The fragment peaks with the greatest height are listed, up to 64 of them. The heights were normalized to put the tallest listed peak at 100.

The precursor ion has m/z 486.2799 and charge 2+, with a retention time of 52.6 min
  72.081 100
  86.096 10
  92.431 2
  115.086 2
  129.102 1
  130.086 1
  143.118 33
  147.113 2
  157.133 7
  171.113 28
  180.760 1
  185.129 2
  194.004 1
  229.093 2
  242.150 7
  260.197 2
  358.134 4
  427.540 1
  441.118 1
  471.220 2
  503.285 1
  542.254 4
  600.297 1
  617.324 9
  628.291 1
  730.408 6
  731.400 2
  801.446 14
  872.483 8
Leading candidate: VAALNNELK
P(correct): 99%
PTMs: none | Error: +0.5 ppm | Explained intensity: 94% | Measured neutral mass: 970.545 Da | Residues the ladder does not order: N6-E7
Interpreted peaks: 147.113 (y1), 260.197 (y2), 503.285 (y4), 617.324 (y5), 730.408 (y6), 801.446 (y7), 872.483 (y8), 171.113 (b2), 242.150 (b3), 129.102 (y1-H2O), 130.086 (y1-NH3), 600.297 (y5-NH3), 143.118 (a2), 157.133 (internal AL-CO), 185.129 (internal AL), 229.093 (internal NN), 358.134 (internal NNE), 471.220 (internal LNNE), 72.081 (V immonium), 86.096 (L/I immonium)

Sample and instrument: Cleavage enzyme: trypsin.